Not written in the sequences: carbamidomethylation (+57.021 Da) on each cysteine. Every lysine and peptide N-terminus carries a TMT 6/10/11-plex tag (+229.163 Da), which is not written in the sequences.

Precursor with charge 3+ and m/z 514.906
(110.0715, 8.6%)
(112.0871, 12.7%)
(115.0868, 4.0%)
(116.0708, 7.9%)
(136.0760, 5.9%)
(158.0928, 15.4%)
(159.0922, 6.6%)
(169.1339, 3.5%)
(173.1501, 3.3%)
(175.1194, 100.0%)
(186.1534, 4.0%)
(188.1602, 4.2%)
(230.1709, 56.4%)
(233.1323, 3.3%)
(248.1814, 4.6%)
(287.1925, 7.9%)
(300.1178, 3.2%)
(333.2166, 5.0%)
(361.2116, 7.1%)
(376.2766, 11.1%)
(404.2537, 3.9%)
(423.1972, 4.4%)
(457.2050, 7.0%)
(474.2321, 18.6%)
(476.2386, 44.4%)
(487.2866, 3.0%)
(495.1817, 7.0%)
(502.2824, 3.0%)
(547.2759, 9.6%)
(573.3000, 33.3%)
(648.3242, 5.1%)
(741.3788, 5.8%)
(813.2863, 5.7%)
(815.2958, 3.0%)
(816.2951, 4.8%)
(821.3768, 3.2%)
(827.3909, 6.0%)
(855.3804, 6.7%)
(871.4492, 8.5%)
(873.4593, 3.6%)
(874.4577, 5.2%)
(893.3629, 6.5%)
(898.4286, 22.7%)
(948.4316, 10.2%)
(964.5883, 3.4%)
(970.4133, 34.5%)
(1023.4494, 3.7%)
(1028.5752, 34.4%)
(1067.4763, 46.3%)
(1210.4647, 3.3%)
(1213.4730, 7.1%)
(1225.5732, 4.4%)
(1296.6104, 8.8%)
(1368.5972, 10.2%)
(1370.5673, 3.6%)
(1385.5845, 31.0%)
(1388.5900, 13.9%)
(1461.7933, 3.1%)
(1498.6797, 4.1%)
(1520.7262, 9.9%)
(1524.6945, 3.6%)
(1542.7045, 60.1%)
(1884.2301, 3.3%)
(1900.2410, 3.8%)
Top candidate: MDATANDVPSDR plus a sodium ion in place of a proton (+21.982 Da), site not determined, 90%
Precursor neutral mass: 1541.696 Da
Peaks accounted for:
175.1194 → y1
474.2321 → y4
573.3000 → y5
1067.4763 → y10
361.2116 → b1
476.2386 → b2
547.2759 → b3
648.3242 → b4
970.4133 → b7
1368.5972 → b11
158.0928 → y1-NH3
457.2050 → y4-NH3
333.2166 → a1
1542.7045 → p
300.1178 → internal PSD
112.0871 → imm R-NH3
230.1709 → tag ion

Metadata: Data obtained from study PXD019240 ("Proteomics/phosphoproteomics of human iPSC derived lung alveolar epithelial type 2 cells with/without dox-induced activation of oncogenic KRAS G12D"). The sample derives from Homo sapiens. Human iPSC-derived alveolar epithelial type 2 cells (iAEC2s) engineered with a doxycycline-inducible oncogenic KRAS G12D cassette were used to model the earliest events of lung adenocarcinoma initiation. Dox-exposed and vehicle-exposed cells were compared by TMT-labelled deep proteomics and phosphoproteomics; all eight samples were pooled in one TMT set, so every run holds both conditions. Sample conditions: strain: iPSC line with NKX2-1 GFP and SFTPC tdTomato reporters; material: iPSC-derived alveolar epithelial type 2 cells; genotype: doxycycline-inducible KRAS G12D in AAVS1; extract: whole proteome; tmt mix: doxycycline vs vehicle. The peptides result from digestion with trypsin. These spectra were measured on Q Exactive HF-X. Fragment peaks have been charge-reduced to 1+ wherever their charge could be determined.